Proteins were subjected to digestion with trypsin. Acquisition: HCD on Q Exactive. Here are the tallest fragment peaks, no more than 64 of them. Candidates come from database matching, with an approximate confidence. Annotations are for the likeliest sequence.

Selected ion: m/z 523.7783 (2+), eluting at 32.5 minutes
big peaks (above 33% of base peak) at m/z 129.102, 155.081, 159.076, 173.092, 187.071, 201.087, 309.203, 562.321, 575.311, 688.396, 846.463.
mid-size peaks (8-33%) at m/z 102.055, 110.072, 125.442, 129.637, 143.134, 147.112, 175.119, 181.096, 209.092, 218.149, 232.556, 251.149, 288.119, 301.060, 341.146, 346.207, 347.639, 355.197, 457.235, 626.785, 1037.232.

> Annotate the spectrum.
173.092  a2
201.087  b2
129.102  y1-H2O
846.463  y8
575.311  y5
688.396  y6
159.076  internal SA
102.055  immonium E
288.119  b3
147.112  y1
341.146  b4-H2O
218.149  y2
346.207  y3
457.235  y4-NH3

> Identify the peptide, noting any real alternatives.
AESALTQQAK
Posterior probability: 0.99